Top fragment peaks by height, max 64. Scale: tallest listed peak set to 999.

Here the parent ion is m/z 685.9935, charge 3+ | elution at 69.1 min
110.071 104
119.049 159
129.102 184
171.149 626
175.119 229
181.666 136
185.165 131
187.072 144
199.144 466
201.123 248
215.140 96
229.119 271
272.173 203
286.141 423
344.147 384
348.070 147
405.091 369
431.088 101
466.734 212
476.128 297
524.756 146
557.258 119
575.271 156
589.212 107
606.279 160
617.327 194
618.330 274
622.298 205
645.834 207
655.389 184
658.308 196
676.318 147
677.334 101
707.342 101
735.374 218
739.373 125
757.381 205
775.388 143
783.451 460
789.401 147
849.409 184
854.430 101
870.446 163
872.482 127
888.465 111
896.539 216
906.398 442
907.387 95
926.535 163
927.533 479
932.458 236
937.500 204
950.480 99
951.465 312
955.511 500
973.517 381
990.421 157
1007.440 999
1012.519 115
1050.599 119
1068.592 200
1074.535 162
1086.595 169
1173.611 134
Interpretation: IAHNGEINTVTGNENWMR, probable, 90%
Precursor error: -0.3 ppm
Matched intensity: 23%
Bond coverage: 8 of 17
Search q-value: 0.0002
Protein: Glutamate synthase [NADPH] large chain (gltB, P96218)
Interpreted peaks: 110.07: immonium H; 175.12: y1; 466.73: b9-H2O^2+; 606.28: y4; 622.30: b6; 735.37: b7; 849.41: b8; 906.40: y7; 932.46: b9-H2O; 950.48: b9; 990.42: y8-NH3; 1007.44: y8

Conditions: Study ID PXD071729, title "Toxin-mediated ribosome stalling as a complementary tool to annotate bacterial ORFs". The biological source of the sample is Mycobacterium tuberculosis H37Rv. The peptides come from proteins digested with trypsin. The mass spectrometer was Orbitrap Eclipse.